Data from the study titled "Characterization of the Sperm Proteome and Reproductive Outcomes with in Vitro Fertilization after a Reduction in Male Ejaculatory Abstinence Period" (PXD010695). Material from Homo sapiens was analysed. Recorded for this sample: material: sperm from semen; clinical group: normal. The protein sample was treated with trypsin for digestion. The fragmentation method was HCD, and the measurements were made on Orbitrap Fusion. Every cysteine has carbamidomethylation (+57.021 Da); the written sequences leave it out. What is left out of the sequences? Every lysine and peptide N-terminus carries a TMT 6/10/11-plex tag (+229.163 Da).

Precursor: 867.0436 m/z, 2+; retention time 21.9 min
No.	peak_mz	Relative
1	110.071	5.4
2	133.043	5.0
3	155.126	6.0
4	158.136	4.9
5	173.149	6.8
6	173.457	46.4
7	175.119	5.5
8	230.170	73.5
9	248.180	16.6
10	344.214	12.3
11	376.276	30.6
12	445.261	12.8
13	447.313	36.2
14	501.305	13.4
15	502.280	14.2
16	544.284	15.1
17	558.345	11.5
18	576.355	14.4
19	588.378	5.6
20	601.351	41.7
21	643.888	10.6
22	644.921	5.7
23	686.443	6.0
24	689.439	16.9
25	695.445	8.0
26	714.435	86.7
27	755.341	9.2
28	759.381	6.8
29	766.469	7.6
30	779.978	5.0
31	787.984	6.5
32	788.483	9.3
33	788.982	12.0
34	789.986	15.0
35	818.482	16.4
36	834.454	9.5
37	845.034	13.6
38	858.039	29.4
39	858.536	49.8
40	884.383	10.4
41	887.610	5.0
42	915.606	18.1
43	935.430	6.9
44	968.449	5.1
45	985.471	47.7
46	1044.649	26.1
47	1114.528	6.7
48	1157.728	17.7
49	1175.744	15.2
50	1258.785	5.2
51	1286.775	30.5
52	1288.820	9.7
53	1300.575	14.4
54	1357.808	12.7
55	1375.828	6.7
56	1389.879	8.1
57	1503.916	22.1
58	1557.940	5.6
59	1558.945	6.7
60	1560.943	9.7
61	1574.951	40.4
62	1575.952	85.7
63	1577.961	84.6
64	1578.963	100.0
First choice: NTLKELEAK
Match confidence: 0.99
Modified residues: only the fixed ones
Theoretical neutral mass: 1732.0703 Da
Precursor error: +1.3 ppm
Intensity explained: 37%
Species: Homo sapiens
Neutral mass: 1732.073 Da
Residues the ladder does not order: none
Fragment matches: tag ion (230.17) | b(1) (344.21) | y(1) (376.28) | b(2) (445.26) | y(2) (447.31) | b(3) (558.35) | y(3) (576.36) | y(6)^2 (588.38) | b(7)^2 (643.89) | y(7)^2 (644.92) | y(8)-18^2 (686.44) | y(4) (689.44) | y(8)^2 (695.45) | y(5) (818.48) | p-18^2 (858.04) | p-17^2 (858.54) | a(4) (887.61) | b(4) (915.61) | b(5) (1044.65) | b(6) (1157.73) | y(6) (1175.74) | a(7) (1258.79) | b(7) (1286.78) | y(7) (1288.82) | b(8) (1357.81) | y(8) (1389.88)